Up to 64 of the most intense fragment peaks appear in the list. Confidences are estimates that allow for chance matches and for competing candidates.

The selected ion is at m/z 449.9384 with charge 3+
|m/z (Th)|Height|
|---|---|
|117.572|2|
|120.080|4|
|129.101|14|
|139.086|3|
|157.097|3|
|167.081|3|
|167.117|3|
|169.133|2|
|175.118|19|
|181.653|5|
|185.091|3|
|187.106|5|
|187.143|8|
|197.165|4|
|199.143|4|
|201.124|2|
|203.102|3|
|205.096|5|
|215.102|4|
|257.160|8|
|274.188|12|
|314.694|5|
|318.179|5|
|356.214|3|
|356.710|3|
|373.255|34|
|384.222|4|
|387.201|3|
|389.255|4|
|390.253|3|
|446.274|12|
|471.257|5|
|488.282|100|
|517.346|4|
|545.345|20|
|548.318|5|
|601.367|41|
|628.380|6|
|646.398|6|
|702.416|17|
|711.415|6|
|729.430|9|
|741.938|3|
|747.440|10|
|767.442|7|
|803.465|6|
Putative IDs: {"KLFGVTTLDVVR": "99%"}
Modified residues: none
Monoisotopic mass: 1346.7922 Da
Intensity explained: 85%
Measured neutral mass: 1346.793 Da
Ion assignments: 488.282: y4; 601.367: y5; 373.255: y3; 545.345: b5; 175.118: y1; 702.416: y6; 129.101: int(GV-28); 274.188: y2; 446.274: b4; 747.440: b7; 729.430: b7-18; 257.160: y2-17; 628.380: b6-18; 803.465: y7; 646.398: b6; 205.096: int(FG); 187.106: int(DV-28); 318.179: int(LFG); 314.694: b6-18^2; 471.257: y4-17; 389.255: b3; 517.346: a5; 215.102: int(DV); 120.080: immonium F; 199.143: int(VV); 157.097: int(GV); 185.091: int(TT-18); 203.102: int(TT); 201.124: int(VT)

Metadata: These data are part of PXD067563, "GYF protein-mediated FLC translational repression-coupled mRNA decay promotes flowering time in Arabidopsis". Sample species: Arabidopsis thaliana. Seedling protein extract pulled down with GFP-Trap agarose, on-bead trypsin digestion, C18 ZipTip desalting, LC-MS/MS on Orbitrap Eclipse. Conditions of this sample: material: seedlings; time: 1 week old; genotype: gyf-1 complemented with pGYF1-GYF1-GFP; treatment: GFP-Trap pull-down; extract: GFP-Trap immunoprecipitate, on-bead digest. Enzyme: trypsin. MS/MS on Orbitrap Eclipse, fragmentation by HCD.